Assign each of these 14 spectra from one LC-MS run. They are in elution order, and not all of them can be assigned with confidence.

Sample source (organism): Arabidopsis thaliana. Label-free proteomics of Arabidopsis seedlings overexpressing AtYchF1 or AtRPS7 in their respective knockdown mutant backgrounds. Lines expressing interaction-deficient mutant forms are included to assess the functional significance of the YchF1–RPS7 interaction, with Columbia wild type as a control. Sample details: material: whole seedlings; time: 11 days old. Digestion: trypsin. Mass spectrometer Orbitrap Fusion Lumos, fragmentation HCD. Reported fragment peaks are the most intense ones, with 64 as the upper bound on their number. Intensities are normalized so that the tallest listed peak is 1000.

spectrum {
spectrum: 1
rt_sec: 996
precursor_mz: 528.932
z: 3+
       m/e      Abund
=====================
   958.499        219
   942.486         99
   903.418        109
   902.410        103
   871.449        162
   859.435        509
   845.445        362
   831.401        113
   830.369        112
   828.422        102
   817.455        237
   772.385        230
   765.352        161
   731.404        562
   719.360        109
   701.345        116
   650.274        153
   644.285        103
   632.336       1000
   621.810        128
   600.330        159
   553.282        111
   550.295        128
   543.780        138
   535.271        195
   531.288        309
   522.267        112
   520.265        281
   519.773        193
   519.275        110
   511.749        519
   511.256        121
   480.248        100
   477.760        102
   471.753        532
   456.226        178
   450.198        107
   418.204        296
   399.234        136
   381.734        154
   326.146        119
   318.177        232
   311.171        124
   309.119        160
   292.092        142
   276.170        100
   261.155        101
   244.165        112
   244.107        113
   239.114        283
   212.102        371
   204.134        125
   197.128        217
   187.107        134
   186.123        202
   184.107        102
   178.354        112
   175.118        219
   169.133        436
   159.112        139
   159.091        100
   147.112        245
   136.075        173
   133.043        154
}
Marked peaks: 772.385 (y(6)) | 871.449 (y(7)) | 942.486 (y(8)) | 471.753 (y(8)++) | 553.282 (y(9)++) | 621.810 (y(10)++) | 244.107 (b(2)) | 136.075 (imm(Y)) | 159.091 (imm(W))
Shortlist:
  GWVHYAVHRPEPH: moderate, 75%

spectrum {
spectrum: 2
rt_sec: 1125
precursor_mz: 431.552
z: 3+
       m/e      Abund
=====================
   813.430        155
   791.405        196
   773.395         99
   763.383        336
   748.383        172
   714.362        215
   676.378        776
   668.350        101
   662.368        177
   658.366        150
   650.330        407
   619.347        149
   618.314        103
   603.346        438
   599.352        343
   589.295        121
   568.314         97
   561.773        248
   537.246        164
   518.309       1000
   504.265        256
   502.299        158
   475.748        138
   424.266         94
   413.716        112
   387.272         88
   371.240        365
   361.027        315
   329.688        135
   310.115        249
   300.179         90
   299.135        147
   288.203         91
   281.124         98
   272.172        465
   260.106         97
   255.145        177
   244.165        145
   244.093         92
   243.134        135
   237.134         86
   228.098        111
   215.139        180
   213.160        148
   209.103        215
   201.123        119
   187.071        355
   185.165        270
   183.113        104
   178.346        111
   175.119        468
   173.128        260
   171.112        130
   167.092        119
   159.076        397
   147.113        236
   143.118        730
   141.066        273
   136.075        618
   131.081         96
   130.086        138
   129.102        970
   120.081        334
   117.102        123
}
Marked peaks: 147.113 (y(1)) | 714.362 (y(5)) | 813.430 (y(6)) | 475.748 (y(7)++) | 561.773 (y(9)++) | 618.314 (y(10)++) | 171.112 (b(2)) | 129.102 (y(1)-H2O) | 130.086 (y(1)-NH3) | 143.118 (a(2))
Shortlist:
  GLDGHVMEH(cam)LK: weak, 45%
  GLDGHVME(cam)HLK: very weak, 20%
The site of the modification is ambiguous.

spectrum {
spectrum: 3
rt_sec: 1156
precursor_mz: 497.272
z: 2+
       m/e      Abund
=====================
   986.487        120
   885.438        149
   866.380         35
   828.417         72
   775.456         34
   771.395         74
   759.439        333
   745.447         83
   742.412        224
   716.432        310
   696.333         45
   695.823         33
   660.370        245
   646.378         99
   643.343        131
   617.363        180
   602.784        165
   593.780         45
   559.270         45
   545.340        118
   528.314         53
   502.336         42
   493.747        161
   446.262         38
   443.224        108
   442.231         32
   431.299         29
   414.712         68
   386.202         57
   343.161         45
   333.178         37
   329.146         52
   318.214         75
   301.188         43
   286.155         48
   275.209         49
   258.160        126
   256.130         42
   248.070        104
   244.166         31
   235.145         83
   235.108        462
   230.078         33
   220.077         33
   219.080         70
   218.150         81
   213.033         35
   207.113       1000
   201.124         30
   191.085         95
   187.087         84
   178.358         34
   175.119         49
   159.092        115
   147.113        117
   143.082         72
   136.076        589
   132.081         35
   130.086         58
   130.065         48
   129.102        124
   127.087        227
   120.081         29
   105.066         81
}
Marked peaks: 147.113 (y(1)) | 318.214 (y(2)) | 431.299 (y(3)) | 545.340 (y(4)) | 660.370 (y(5)) | 759.439 (y(6)) | 235.108 (b(2)) | 129.102 (y(1)-H2O) | 130.086 (y(1)-NH3) | 301.188 (y(2)-NH3) | 528.314 (y(4)-NH3) | 643.343 (y(5)-NH3) | 742.412 (y(6)-NH3) | 207.113 (a(2)) | 230.078 (int(DN)) | 329.146 (int(VDN)) | 343.161 (int(DNL)) | 442.231 (int(VDNL)) | 136.076 (imm(Y))
Shortlist:
  AYVDNLK(carb)K: strong, 90%
Calculated monoisotopic mass: 992.5291 Da

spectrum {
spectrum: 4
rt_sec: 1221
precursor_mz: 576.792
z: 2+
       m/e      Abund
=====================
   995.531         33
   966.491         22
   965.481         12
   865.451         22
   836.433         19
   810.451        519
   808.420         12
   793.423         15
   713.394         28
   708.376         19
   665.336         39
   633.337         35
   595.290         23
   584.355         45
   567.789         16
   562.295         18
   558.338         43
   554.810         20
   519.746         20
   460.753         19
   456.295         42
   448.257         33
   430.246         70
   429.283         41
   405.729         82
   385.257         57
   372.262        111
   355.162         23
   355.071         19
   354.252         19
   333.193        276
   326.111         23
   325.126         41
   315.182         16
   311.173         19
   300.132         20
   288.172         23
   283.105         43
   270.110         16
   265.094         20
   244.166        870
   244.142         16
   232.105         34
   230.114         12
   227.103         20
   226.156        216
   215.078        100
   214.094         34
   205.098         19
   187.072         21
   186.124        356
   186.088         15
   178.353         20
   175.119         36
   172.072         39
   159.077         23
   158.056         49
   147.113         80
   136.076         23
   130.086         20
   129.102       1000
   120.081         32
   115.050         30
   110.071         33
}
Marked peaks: 175.119 (y(1)) | 385.257 (y(3)) | 456.295 (y(4)) | 584.355 (y(5)) | 713.394 (y(6)) | 810.451 (y(7)) | 405.729 (y(7)++) | 995.531 (y(9)) | 158.056 (b(1)) | 215.078 (b(2)) | 793.423 (y(7)-NH3) | 460.753 (y(8)-H2O++) | 325.126 (b(3)-H2O) | 326.111 (b(3)-NH3) | 567.789 (p-H2O++) | 355.162 (int(QPE))
Shortlist:
  (carb)-NGQPEQAPLR: moderate, 80%

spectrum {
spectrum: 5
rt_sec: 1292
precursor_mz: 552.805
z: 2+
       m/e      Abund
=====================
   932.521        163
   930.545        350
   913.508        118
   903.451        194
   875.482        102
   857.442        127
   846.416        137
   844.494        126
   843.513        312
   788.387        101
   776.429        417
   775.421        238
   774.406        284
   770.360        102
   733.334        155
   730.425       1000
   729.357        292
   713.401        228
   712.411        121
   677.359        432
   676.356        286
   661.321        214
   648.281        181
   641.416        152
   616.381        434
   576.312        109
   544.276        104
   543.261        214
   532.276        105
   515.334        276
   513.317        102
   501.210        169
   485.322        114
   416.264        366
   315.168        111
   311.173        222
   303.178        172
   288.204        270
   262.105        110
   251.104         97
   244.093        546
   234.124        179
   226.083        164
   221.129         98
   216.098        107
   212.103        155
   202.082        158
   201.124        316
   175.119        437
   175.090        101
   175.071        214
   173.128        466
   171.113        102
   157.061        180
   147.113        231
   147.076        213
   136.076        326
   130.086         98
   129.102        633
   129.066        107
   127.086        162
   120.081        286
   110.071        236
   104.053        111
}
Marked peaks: 175.119 (y(1)) | 303.178 (y(2)) | 416.264 (y(3)) | 515.334 (y(4)) | 616.381 (y(5)) | 730.425 (y(6)) | 843.513 (y(7)) | 930.545 (y(8)) | 175.071 (b(2)) | 262.105 (b(3)) | 712.411 (y(6)-H2O) | 713.401 (y(6)-NH3) | 913.508 (y(8)-NH3) | 157.061 (b(2)-H2O) | 244.093 (b(3)-H2O) | 147.076 (a(2)) | 315.168 (int(SLN))
Shortlist:
  SSSLNTVIQR: very strong, 99%
Calculated monoisotopic mass: 1103.5935 Da | Cleavage: one end was not made by the enzyme

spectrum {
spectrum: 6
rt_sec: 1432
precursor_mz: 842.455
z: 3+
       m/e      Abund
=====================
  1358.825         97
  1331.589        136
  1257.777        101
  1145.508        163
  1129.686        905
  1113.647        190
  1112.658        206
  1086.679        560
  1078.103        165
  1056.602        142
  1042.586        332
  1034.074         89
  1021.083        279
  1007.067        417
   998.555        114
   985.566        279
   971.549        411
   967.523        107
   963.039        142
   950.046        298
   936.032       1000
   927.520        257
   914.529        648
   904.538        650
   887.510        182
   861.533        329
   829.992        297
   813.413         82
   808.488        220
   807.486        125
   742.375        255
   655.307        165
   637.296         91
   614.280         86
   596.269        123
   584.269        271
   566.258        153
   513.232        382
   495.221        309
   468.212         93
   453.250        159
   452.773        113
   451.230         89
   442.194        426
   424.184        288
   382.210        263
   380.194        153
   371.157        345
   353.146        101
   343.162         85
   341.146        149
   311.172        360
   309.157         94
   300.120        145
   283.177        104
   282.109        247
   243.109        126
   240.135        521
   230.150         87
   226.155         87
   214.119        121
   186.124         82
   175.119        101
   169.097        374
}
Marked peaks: 175.119 (y(1)) | 807.486 (y(7)) | 904.538 (y(8)) | 452.773 (y(8)++) | 1129.686 (y(10)) | 1257.777 (y(11)) | 1358.825 (y(12)) | 829.992 (y(16)++) | 887.510 (y(17)++) | 936.032 (y(18)++) | 971.549 (y(19)++) | 1007.067 (y(20)++) | 1042.586 (y(21)++) | 1078.103 (y(22)++) | 300.120 (b(3)) | 371.157 (b(4)) | 442.194 (b(5)) | 513.232 (b(6)) | 584.269 (b(7)) | 655.307 (b(8)) | 1112.658 (y(10)-NH3) | 927.520 (y(18)-NH3++) | 963.039 (y(19)-NH3++) | 998.555 (y(20)-NH3++) | 1034.074 (y(21)-NH3++) | 282.109 (b(3)-H2O) | 353.146 (b(4)-H2O) | 424.184 (b(5)-H2O) | 495.221 (b(6)-H2O) | 566.258 (b(7)-H2O) | 637.296 (b(8)-H2O) | 343.162 (a(4)) | 169.097 (int(PA)) | 214.119 (int(AAA)) | 226.155 (int(KP)) | 230.150 (int(TK)) | 240.135 (int(PAA)) | 311.172 (int(PAAA)) | 341.146 (int(APDG)) | 382.210 (int(PAAAA)) | 453.250 (int(PAAAAA))
Shortlist:
  DSPAAAAAPDGATATKPKPPPIGPK(carb)R: moderate, 75%

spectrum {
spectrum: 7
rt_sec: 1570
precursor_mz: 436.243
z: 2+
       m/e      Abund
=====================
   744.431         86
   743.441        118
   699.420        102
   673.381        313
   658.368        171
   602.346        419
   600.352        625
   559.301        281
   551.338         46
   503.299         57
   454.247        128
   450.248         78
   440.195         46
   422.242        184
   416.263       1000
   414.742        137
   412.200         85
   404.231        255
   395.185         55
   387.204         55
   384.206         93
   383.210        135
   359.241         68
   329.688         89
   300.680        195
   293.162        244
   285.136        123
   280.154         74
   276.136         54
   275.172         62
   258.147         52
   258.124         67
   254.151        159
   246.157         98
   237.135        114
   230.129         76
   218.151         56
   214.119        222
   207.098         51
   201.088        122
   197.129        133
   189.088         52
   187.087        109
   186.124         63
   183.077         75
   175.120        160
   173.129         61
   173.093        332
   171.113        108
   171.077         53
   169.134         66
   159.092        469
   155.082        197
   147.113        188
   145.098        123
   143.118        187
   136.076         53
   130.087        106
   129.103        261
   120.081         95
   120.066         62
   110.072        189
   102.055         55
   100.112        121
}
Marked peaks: 147.113 (y(1)) | 275.172 (y(2)) | 422.242 (y(3)) | 559.301 (y(4)) | 280.154 (y(4)++) | 658.368 (y(5)) | 329.688 (y(5)++) | 214.119 (b(2)) | 450.248 (b(4)) | 129.103 (y(1)-H2O) | 130.087 (y(1)-NH3) | 258.147 (y(2)-NH3) | 404.231 (y(3)-H2O) | 186.124 (a(2)) | 110.072 (imm(H)) | 120.081 (imm(F))
Shortlist:
  (carb)-GLVHFQK: moderate, 80%

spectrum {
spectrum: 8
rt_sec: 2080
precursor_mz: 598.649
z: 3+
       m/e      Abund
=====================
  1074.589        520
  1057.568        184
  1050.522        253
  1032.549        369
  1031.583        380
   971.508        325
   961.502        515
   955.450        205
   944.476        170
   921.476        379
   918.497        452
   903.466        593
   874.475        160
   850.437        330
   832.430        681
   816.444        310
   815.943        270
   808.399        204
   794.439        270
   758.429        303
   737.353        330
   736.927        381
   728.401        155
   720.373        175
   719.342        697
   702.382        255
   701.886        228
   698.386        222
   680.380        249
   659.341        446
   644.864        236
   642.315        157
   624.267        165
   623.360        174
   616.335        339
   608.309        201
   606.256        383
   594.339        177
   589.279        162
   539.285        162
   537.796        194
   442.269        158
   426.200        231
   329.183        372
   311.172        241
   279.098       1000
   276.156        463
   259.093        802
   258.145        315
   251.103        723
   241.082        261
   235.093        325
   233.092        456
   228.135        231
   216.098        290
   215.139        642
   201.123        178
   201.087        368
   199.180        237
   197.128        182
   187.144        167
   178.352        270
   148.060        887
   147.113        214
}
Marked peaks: 147.113 (y(1)) | 276.156 (y(2)) | 659.341 (y(5)) | 874.475 (y(7)) | 961.502 (y(8)) | 1074.589 (y(9)) | 537.796 (y(9)++) | 594.339 (y(10)++) | 644.864 (y(11)++) | 701.886 (y(12)++) | 758.429 (y(13)++) | 815.943 (y(14)++) | 279.098 (b(2)) | 702.382 (b(12)++) | 258.145 (y(2)-H2O) | 642.315 (y(5)-NH3) | 944.476 (y(8)-NH3) | 1057.568 (y(9)-NH3) | 251.103 (a(2)) | 311.172 (int(LNT-H2O)) | 329.183 (int(LNT)) | 442.269 (int(LNTI)) | 816.444 (y(14)++ 13C)
Shortlist:
  YDLNTIISSKPK(carb)DEK: strong, 85%
Calculated monoisotopic mass: 1792.9207 Da

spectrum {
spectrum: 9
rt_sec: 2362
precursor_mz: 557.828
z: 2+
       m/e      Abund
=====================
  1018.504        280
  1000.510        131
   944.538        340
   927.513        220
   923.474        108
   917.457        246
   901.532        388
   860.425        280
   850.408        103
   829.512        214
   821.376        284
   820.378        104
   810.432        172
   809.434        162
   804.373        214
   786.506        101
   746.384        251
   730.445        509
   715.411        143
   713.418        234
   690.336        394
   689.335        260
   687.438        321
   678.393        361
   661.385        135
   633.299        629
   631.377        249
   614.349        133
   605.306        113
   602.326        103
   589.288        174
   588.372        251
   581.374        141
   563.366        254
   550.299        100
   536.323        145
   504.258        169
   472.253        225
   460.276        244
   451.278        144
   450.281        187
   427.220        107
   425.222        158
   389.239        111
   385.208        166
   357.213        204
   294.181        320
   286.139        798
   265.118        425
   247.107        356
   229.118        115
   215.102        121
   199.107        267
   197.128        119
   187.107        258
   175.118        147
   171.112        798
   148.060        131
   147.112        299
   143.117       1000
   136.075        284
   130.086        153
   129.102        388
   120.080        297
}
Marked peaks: 147.112 (y(1)) | 389.239 (y(3)) | 460.276 (y(4)) | 631.377 (y(5)) | 730.445 (y(6)) | 829.512 (y(7)) | 944.538 (y(8)) | 171.112 (b(2)) | 286.139 (b(3)) | 385.208 (b(4)) | 129.102 (y(1)-H2O) | 130.086 (y(1)-NH3) | 614.349 (y(5)-NH3) | 713.418 (y(6)-NH3) | 357.213 (y(6)-NH3++) | 927.513 (y(8)-NH3) | 143.117 (a(2))
Shortlist:
  GLDVVK(carb)AIEK: strong, 90%
Calculated monoisotopic mass: 1113.6394 Da

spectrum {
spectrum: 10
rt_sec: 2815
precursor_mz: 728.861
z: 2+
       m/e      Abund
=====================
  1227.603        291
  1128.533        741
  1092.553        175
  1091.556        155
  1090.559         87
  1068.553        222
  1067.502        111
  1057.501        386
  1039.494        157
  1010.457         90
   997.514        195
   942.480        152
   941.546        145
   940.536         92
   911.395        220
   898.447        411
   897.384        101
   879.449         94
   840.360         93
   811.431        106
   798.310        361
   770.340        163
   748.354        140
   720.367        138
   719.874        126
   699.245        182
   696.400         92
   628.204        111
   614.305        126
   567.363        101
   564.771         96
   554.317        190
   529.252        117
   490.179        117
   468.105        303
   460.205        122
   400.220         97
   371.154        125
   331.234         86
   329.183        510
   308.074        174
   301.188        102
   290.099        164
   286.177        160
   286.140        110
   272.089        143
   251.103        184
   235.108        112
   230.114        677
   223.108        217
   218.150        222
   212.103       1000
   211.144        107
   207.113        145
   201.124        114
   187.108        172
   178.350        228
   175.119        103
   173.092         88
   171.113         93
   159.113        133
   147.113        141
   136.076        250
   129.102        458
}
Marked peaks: 218.150 (y(2)) | 331.234 (y(3)) | 567.363 (y(5)) | 696.400 (y(6)) | 811.431 (y(7)) | 942.480 (y(8)) | 1057.501 (y(9)) | 529.252 (y(9)++) | 1128.533 (y(10)) | 564.771 (y(10)++) | 1227.603 (y(11)) | 614.305 (y(11)++) | 230.114 (b(2)) | 329.183 (b(3)) | 400.220 (b(4)) | 201.124 (y(2)-NH3) | 1039.494 (y(9)-H2O) | 212.103 (b(2)-H2O) | 301.188 (a(3)) | 171.113 (int(VA)) | 286.140 (int(VAD))
Shortlist:
  (carb)-SVVADMDEHVLKA: strong, 85%
Calculated monoisotopic mass: 1455.7028 Da | Taxon: Arabidopsis thaliana

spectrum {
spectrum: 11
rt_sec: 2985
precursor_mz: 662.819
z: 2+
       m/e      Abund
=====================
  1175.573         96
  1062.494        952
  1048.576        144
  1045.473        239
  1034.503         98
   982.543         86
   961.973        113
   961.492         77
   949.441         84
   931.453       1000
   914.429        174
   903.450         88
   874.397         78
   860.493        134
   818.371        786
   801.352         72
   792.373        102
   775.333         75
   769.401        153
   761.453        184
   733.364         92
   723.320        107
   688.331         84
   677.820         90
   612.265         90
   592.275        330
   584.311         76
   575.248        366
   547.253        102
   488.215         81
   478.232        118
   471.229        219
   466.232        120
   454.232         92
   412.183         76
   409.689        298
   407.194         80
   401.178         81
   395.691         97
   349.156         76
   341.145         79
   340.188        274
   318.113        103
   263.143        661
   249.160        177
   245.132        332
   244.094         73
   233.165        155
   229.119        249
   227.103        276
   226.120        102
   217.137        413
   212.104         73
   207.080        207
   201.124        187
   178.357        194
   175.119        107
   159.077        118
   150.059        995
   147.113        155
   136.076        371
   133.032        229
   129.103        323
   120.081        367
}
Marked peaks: 150.059 (y(1)) | 263.143 (y(2)) | 733.364 (y(6)) | 407.194 (b(3)) | 478.232 (b(4)) | 592.275 (b(5)) | 818.371 (b(7)) | 409.689 (b(7)++) | 931.453 (b(8)) | 466.232 (b(8)++) | 1062.494 (b(9)) | 1175.573 (b(10)) | 245.132 (y(2)-H2O) | 226.120 (b(2)-H2O) | 227.103 (b(2)-NH3) | 575.248 (b(5)-NH3) | 401.178 (b(7)-NH3++) | 914.429 (b(8)-NH3) | 1045.473 (b(9)-NH3) | 1034.503 (a(9)) | 212.104 (int(NP)) | 340.188 (int(PEI)) | 341.145 (int(NPE)) | 412.183 (int(ANPE)) | 454.232 (int(NPEI)) | 471.229 (int(PEIM)) | 584.311 (int(PEIMI)) | 136.076 (imm(Y))
Shortlist:
  DKYANPEIMIM: very strong, 98%
Calculated monoisotopic mass: 1323.6203 Da | Cleavage: one end was not made by the enzyme

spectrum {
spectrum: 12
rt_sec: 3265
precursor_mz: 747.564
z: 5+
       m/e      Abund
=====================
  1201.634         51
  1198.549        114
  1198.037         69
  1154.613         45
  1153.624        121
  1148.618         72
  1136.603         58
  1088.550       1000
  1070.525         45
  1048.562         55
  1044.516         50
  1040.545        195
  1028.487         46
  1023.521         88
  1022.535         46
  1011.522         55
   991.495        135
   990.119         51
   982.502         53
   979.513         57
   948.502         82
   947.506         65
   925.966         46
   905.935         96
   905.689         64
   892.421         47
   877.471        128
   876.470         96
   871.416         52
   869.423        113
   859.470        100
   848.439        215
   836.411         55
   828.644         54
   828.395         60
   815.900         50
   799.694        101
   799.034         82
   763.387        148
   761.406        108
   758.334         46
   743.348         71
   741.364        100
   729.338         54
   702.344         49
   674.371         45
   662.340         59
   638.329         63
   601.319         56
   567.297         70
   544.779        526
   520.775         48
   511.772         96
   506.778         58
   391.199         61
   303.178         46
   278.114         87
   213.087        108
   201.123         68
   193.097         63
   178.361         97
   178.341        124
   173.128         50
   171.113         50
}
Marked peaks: 567.297 (y(5)) | 638.329 (y(6)) | 1198.037 (y(20)++) | 799.034 (y(20)+++) | 990.119 (y(25)+++) | 171.113 (b(2)) | 1201.634 (b(12)) | 1040.545 (b(19)-H2O++) | 1198.549 (y(20)++ 13C)
Shortlist:
  LGGPVDILHLDAHPDIYDRFEGNYYSHASSFAR with an M+1 precursor: weak, 60%

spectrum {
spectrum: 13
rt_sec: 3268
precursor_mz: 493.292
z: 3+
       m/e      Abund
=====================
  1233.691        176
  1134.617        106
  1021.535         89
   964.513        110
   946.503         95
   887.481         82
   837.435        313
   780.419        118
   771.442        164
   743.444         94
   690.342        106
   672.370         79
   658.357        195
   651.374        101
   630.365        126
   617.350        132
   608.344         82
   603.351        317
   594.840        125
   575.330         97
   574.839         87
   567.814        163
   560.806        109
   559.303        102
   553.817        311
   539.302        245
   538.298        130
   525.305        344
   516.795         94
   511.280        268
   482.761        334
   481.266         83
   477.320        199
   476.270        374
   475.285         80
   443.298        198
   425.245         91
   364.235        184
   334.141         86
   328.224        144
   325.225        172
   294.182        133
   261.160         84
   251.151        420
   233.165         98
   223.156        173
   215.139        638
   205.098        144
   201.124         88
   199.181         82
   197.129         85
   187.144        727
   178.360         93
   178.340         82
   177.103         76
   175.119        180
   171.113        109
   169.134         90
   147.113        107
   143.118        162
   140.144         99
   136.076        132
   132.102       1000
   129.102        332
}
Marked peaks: 132.102 (y(1)) | 251.151 (b(2)) | 364.235 (b(3)) | 477.320 (b(4)) | 425.245 (b(7)++) | 964.513 (b(8)) | 482.761 (b(8)++) | 539.302 (b(9)++) | 1233.691 (b(11)) | 617.350 (b(11)++) | 946.503 (b(8)-H2O) | 608.344 (b(11)-H2O++) | 223.156 (a(2))
Shortlist:
  HLILKEDDIVGIL: strong, 95%
Calculated monoisotopic mass: 1476.8552 Da | Taxon: Arabidopsis thaliana | Cleavage: one end was not made by the enzyme

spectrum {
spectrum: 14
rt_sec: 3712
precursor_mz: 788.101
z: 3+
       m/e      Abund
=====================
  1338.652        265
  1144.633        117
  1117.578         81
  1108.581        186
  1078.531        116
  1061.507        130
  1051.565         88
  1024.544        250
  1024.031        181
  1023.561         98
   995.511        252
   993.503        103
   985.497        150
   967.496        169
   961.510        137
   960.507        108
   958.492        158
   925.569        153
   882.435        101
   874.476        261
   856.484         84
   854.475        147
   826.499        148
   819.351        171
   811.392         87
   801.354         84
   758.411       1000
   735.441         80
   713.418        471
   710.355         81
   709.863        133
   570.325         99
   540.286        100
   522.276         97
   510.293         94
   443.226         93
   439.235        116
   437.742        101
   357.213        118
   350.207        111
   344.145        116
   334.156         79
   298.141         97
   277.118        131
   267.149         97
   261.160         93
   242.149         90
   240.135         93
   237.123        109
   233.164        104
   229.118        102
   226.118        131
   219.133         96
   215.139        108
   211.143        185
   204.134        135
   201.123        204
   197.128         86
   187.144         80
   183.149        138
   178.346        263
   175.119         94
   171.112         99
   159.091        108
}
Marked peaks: none
Shortlist: unknown